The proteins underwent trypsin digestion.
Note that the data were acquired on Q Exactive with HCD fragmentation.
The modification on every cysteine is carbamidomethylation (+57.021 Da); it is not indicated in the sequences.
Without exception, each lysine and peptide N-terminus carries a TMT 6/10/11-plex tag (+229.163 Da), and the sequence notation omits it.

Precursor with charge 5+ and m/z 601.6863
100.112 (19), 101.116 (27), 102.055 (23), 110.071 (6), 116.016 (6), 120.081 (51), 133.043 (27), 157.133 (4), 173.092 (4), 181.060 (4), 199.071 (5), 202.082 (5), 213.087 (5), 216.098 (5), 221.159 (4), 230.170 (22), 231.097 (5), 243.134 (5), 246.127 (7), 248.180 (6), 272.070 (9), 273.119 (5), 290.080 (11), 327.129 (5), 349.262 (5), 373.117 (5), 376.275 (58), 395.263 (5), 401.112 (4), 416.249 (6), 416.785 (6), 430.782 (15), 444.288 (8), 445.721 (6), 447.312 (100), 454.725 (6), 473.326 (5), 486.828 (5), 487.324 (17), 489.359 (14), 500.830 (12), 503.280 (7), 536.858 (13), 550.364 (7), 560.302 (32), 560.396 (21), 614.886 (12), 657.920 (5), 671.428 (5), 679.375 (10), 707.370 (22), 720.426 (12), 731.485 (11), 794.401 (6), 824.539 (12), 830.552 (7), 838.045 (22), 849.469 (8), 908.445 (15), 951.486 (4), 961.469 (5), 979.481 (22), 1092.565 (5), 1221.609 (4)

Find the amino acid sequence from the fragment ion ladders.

Taking the precursor at m/z 601.6863 with its charge of 5+, we get a neutral mass of 3003.395 Da.

From a start of water plus a proton (19.018), the y ions read from the C-terminal end:
y1 376.275: +357.257 = K(+229.16)
y2 447.312: +71.037 = A
y3 560.396: +113.084 = L/I
y4 720.426: +160.030 = C(+57.02)
y5 849.469: +129.043 = E
From the end of the y ladder to the whole peptide (MH+): 2154.93 = an open gap

From a start of one proton (1.007), the b ions read from the N-terminal end:
b1 416.249: +415.242 = W with the terminal +229.16
b2 503.280: +87.031 = S
b3 560.302: +57.022 = G
b4 707.370: +147.068 = F
b5 794.401: +87.031 = S
b? 908.445: +114.044 = possibly N, or G + G
b? 979.481: +71.036 = A
b? 1092.565: +113.084 = L/I
b? 1221.609: +129.044 = E

Between the cleavages of b 1221.609 and y 849.469, by the precursor mass: 934.33 = an open gap

What the steps support is WSGFS[114.044 Da]ALE[934.33 Da]ECLAK; they leave the rest open. L stands for leucine or isoleucine, which have the same mass.

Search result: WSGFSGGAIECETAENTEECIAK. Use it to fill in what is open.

114.044 Da is GG, whose residues add up to 114.043.
934.33 Da is C(cam)ETAENTE, whose residues add up to 934.334.
Total: 3003.400 Da calculated, 3003.395 Da from the precursor.

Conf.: 99%
Ion assignments: 447.312 -> y2, 376.275 -> y1, 120.081 -> imm. F, 560.302 -> b3, 133.043 -> imm. C(cam), 102.055 -> imm. E, 230.170 -> tag ion, 707.370 -> b4, 979.481 -> b8, 560.396 -> y3, 908.445 -> b7, 720.426 -> y4, 290.080 -> internal EC, 679.375 -> a4, 272.070 -> internal EC-H2O, 849.469 -> y5, 503.280 -> b2, 794.401 -> b5, 416.249 -> b1, 216.098 -> internal NT, 273.119 -> internal SGGA, 243.134 -> internal IE, 202.082 -> internal SGG, 961.469 -> b8-H2O, 213.087 -> internal ET-H2O, 231.097 -> internal ET, 1092.565 -> b9, 173.092 -> internal TA, 1221.609 -> b10, 951.486 -> a8